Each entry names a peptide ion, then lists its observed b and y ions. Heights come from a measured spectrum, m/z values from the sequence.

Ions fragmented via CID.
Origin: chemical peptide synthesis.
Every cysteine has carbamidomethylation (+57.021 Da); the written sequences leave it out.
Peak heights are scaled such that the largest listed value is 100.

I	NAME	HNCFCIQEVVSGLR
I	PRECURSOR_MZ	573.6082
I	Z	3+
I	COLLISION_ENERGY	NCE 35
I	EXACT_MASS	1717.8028
m/z        相対強度       帰属
173.116    1          y3^2
175.119    8          y1
252.109    1          b2
266.166    2          y5^2
280.108    1          b4^2
288.203    9          y2
315.700    2          y6^2
345.224    78         y3
360.123    7          b5^2
380.222    4          y7^2
412.140    4          b3
416.665    21         b6^2
432.257    67         y4
444.251    9          y8^2
480.694    16         b7^2
500.793    6          y9^2
531.325    87         y5
545.216    68         b8^2
559.208    19         b4
580.808    6          y10^2
594.750    90         b9^2
630.393    30         y6
644.284    73         b10^2
687.800    100        b11^2
716.311    7          b12^2
719.239    18         b5
759.436    31         y7
772.853    26         b13^2
791.379    1          y13^2
832.323    12         b6
887.495    12         y8
960.381    4          b7
1000.579   5          y9
1089.424   7          b8
1188.492   1          b9
1287.561   1          b10

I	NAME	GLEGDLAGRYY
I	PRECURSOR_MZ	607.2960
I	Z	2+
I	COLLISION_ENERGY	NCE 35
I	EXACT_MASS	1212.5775
m/z        相対強度       帰属
171.113    1          b2
182.081    10         y1
300.155    5          b3
315.156    1          y5^2
345.145    39         y2
357.177    2          b4
429.211    1          y7^2
435.227    13         b9^2
472.204    11         b5
501.246    13         y3
516.759    48         b10^2
522.243    25         y9^2
558.267    100        y4
585.288    39         b6
629.304    64         y5
656.325    54         b7
713.346    7          b8
742.388    19         y6
857.415    8          y7
869.448    66         b9
914.437    28         y8
1032.511   46         b10
1043.479   8          y9

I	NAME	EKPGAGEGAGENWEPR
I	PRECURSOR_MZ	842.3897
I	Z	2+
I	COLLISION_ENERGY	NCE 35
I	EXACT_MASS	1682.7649
m/z        相対強度       帰属
258.145    1          b2
272.172    6          y2
355.198    1          b3
399.193    1          b9^2
401.214    1          y3
412.219    2          b4
483.256    1          b5
492.225    1          b11^2
508.233    1          y9^2
540.278    1          b6
549.247    1          b12^2
572.755    1          y10^2
587.294    1          y4
636.784    1          y12^2
642.286    1          b13^2
665.295    1          y13^2
669.320    1          b7
701.337    4          y5
706.807    1          b14^2
713.821    100        y14^2
726.342    1          b8
755.334    1          b15^2
777.868    6          y15^2
797.379    1          b9
830.379    1          y6
854.400    1          b10
887.401    5          y7
958.438    2          y8
983.443    1          b11
1015.459   9          y9
1097.486   1          b12
1144.502   2          y10
1201.523   6          y11
1272.560   1          y12
1283.565   1          b13
1329.582   2          y13
1412.608   5          b14
1426.635   8          y14
1509.661   1          b15
1554.729   1          y15

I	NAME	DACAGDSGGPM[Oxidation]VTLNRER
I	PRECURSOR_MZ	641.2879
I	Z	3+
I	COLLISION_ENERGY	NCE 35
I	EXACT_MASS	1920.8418
m/z        相対強度       帰属
187.071    1          b2
304.162    1          y2
344.198    1          y5^2
347.102    15         b3
394.722    1          y6^2
418.139    9          b4
444.257    1          y7^2
460.263    1          y3
475.161    3          b5
517.774    1          y8^2
566.301    3          y9^2
574.306    1          y4
590.188    5          b6
594.811    7          y10^2
623.322    15         y11^2
666.838    23         y12^2
677.220    5          b7
724.352    18         y13^2
734.241    2          b8
752.862    100        y14^2
788.381    89         y15^2
788.437    89         y6
791.262    1          b9
809.851    1          b16^2
868.396    20         y16^2
874.372    1          b17^2
887.506    1          y7
1034.541   1          y8
1035.351   1          b11
1131.594   1          y9
1134.419   1          b12
1235.467   1          b13
1332.669   1          y12

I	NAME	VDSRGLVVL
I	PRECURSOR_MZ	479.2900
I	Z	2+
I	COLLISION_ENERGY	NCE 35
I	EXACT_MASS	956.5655
m/z        相対強度       帰属
132.102    1          y1
215.103    5          b2
231.170    31         y2
258.132    1          b5^2
302.135    1          b3
314.674    1          b6^2
328.726    1          y6^2
330.239    4          y3
364.208    24         b7^2
372.242    1          y7^2
413.743    100        b8^2
429.756    1          y8^2
443.323    1          y4
458.236    2          b4
500.344    1          y5
515.257    1          b5
628.341    14         b6
656.445    1          y6
727.410    98         b7
743.477    7          y7
826.478    47         b8
858.504    1          y8

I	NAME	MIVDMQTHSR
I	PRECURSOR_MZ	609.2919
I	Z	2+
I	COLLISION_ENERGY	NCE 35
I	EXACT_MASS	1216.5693
m/z        相対強度       帰属
175.119    1          y1
245.132    22         b2
262.151    11         y2
344.200    6          b3
380.182    8          y6^2
399.210    17         y3
437.695    12         y7^2
459.227    15         b4
478.720    12         b8^2
487.230    100        y8^2
500.258    30         y4
522.236    1          b9^2
543.772    15         y9^2
590.268    10         b5
628.316    30         y5
718.326    4          b6
759.357    34         y6
819.374    5          b7
874.384    59         y7
956.433    14         b8
973.452    78         y8
1043.465   5          b9
1086.536   3          y9

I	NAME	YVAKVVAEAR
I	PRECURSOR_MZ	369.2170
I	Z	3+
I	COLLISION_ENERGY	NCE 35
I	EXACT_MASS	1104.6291
m/z        相対強度       帰属
175.119    2          y1
188.103    1          y3^2
223.622    4          y4^2
231.639    1          b4^2
246.156    7          y2
263.139    31         b2
273.156    1          y5^2
281.173    1          b5^2
322.690    1          y6^2
330.708    10         b6^2
334.176    1          b3
375.199    5          y3
386.737    2          y7^2
422.256    100        y8^2
430.747    1          b8^2
446.236    15         y4
462.271    1          b4
471.790    21         y9^2
545.304    3          y5
561.340    2          b5
644.373    5          y6
660.408    2          b6
731.445    1          b7

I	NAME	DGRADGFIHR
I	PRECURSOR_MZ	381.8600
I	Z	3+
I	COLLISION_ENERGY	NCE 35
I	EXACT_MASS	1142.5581
m/z        相対強度       帰属
156.593    12         y2^2
165.082    1          b3^2
173.056    1          b2
175.119    17         y1
213.135    27         y3^2
258.114    1          b5^2
286.625    9          b6^2
286.669    9          y4^2
312.178    100        y2
315.180    81         y5^2
329.157    2          b3
360.159    9          b7^2
372.693    2          y6^2
400.194    5          b4
408.212    2          y7^2
425.262    73         y3
485.230    11         b9^2
486.262    3          y8^2
515.221    48         b5
572.242    24         b6
572.330    24         y4
629.352    2          y5
719.311    45         b7
744.379    1          y6
815.416    1          y7
832.395    7          b8

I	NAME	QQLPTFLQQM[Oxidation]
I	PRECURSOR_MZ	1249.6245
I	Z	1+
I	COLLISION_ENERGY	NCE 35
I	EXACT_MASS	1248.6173
m/z        相対強度       帰属
370.208    1          b3
422.170    5          y3
535.254    11         y4
568.309    1          b5
682.323    11         y5
715.377    20         b6
783.371    3          y6
828.461    14         b7
880.423    100        y7
956.520    14         b8
993.507    35         y8
1084.579   21         b9
1121.566   4          y9